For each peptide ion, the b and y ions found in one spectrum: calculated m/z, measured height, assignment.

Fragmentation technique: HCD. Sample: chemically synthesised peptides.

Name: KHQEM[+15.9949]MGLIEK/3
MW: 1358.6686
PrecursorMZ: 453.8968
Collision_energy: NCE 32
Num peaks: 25
147.113 692 y1
262.135 88 b4++
266.161 154 b2
276.155 680 y2
335.652 230 b5++
389.239 505 y3
394.220 99 b3
401.173 33 b6++
419.214 22 y7++
429.683 252 b7++
486.225 187 b8++
502.324 220 y4
523.262 88 b4
542.768 22 b9++
559.345 999 y5
607.289 66 b10++
616.294 44 y10++
670.298 132 b5
690.385 472 y6
801.338 33 b6
837.421 33 y7
858.360 165 b7
966.463 22 y8
971.444 230 b8
1084.528 11 b9

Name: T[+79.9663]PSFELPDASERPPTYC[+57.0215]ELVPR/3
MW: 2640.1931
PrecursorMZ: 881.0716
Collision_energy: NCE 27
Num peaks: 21
272.172 20 y2
279.074 40 b2
366.106 10 b3
387.202 30 y6++
484.324 20 y4
616.311 30 y10++
642.217 30 b5
694.361 30 y11++
758.882 10 y12++
802.398 50 y13++
837.917 170 y14++
895.431 20 y15++
936.461 10 y7
943.957 999 y16++
1000.499 300 y17++
1065.020 280 y18++
1134.561 20 y9
1138.554 270 y19++
1182.070 80 y20++
1230.597 30 y21++
1231.614 60 y10

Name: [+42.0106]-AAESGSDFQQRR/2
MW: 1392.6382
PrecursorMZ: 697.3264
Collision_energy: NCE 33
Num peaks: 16
175.119 709 y1
185.092 805 b2
314.135 516 b3
331.220 32 y2
401.167 129 b4
425.220 129 y6++
459.279 32 y3
468.736 64 y7++
497.247 129 y8++
540.763 999 y9++
605.284 161 y10++
640.803 226 y11++
734.406 129 y5
993.486 64 y8
1080.518 64 y9
1219.534 161 b11

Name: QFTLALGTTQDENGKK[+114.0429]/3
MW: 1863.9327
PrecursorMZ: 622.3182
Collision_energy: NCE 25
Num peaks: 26
131.081 20 y1++
261.156 350 y1
276.134 180 b2
377.182 70 b3
389.251 70 y2
446.272 270 y3
466.725 150 y7++
490.266 40 b4
517.249 290 y8++
560.315 420 y4
561.303 270 b5
567.773 160 y9++
596.284 589 y10++
652.826 669 y11++
674.387 140 b6
688.344 659 y12++
689.358 470 y5
731.409 130 b7
744.886 220 y13++
795.410 310 y14++
804.385 999 y6
832.456 90 b8
868.944 50 y15++
932.443 340 y7
1033.491 240 y8
1191.560 120 y10

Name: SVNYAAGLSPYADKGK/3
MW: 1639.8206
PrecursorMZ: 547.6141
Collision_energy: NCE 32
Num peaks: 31
147.113 60 y1
187.108 619 b2
204.134 120 y2
301.151 280 b3
332.229 230 y3
341.182 30 y6++
389.708 500 y7++
433.224 230 y8++
447.256 140 y4
464.214 60 b4
489.766 20 y9++
518.293 350 y5
535.251 20 b5
553.796 240 y11++
589.314 320 y12++
606.288 20 b6
663.310 70 b7
670.846 190 y13++
681.357 220 y6
719.354 110 b14++
727.867 370 y14++
776.394 20 b8
777.402 20 y15++
778.409 999 y7
863.426 20 b9
865.441 689 y8
960.479 20 b10
978.525 110 y9
1035.547 430 y10
1106.584 430 y11
1177.621 280 y12

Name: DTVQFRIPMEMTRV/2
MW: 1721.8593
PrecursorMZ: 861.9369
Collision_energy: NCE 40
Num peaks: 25
118.086 30 y1
217.082 629 b2
274.187 100 y2
316.150 160 b3
375.235 80 y3
444.209 180 b4
479.261 20 b8++
506.276 310 y4
566.802 30 y9++
591.277 90 b5
609.303 20 b10++
635.318 80 y5
640.336 50 y10++
704.365 100 y11++
747.378 470 b6
753.900 40 y12++
766.359 60 y6
803.397 150 b13++
804.423 460 y13++
860.462 200 b7
863.411 999 y7
976.495 270 y8
1088.556 110 b9
1217.598 320 b10
1348.639 40 b11

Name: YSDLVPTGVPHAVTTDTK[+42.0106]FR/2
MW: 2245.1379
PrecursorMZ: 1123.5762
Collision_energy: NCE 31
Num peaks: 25
175.119 20 y1
251.103 20 b2
366.130 500 b3
479.214 270 b4
492.293 20 y3
578.282 70 b5
593.341 210 y4
609.317 60 y10++
657.844 300 y11++
708.367 40 y5
735.889 20 y13++
809.415 40 y6
833.404 40 b8
834.939 509 y15++
884.473 60 y16++
910.463 150 y7
932.472 40 b9
1009.531 120 y8
1080.568 190 y9
1217.627 60 y10
1314.680 999 y11
1413.749 20 y12
1470.770 60 y13
1571.818 40 y14
1668.870 689 y15

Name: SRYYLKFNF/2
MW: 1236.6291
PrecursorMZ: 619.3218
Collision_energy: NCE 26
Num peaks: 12
166.086 250 y1
244.140 90 b2
280.129 480 y2
427.198 200 y3
479.761 360 b7++
536.782 759 b8++
555.293 140 y4
570.267 260 b4
683.351 889 b5
811.446 999 b6
958.515 779 b7
994.503 80 y7

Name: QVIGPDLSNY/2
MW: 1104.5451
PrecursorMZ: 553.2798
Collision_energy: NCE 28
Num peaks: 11
182.081 999 y1
228.134 140 b2
296.124 340 y2
341.218 80 b3
610.320 400 b6
708.320 40 y6
723.404 330 b7
765.341 70 y7
810.436 150 b8
878.425 50 y8
924.479 190 b9

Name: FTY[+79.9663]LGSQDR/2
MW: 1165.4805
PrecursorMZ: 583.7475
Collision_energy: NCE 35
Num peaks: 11
175.119 370 y1
249.123 180 b2
290.146 60 y2
418.204 60 y3
492.153 150 b3
505.237 170 y4
510.213 60 y8++
562.258 999 y5
675.342 879 y6
918.372 609 y7
1019.419 200 y8

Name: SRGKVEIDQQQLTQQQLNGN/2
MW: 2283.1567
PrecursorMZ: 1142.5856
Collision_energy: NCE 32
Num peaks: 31
133.061 40 y1
190.082 70 y2
244.140 100 b2
301.162 40 b3
304.125 130 y3
417.209 80 y4
429.257 160 b4
528.325 280 b5
545.268 150 y5
571.302 50 b10++
635.331 100 b11++
657.368 410 b6
673.326 70 y6
691.873 90 b12++
770.452 330 b7
801.385 50 y7
806.426 190 b14++
870.455 370 b15++
885.479 999 b8
934.485 420 b16++
991.027 160 b17++
1013.537 240 b9
1015.517 40 y9
1048.048 240 b18++
1076.559 80 b19++
1141.596 330 b10
1269.655 380 b11
1382.739 400 b12
1483.786 170 b13
1611.845 200 b14
1739.903 150 b15

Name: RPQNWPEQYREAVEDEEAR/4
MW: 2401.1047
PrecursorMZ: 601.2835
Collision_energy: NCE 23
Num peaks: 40
175.119 30 y1
246.156 80 y2
248.635 10 b4++
254.161 90 b2
310.138 60 y5++
341.675 210 b5++
374.659 50 y6++
375.199 120 y3
382.220 60 b3
390.201 50 b6++
424.193 20 y7++
454.722 70 b7++
495.573 30 b11+++
496.263 370 b4
498.899 10 y12+++
504.241 120 y4
518.752 50 b8++
519.252 100 b12+++
552.274 30 b13+++
574.264 529 y14+++
595.289 70 b14+++
600.283 10 b9++
602.284 30 y10++
619.268 300 y5
636.290 60 y15+++
678.334 20 b10++
682.342 410 b5
683.815 160 y11++
742.855 70 b11++
747.845 270 y12++
778.374 340 b12++
812.366 230 y13++
827.908 360 b13++
847.379 20 y7
860.892 999 y14++
892.429 90 b14++
908.437 30 b7
949.943 40 b15++
953.932 20 y15++
1014.464 10 b16++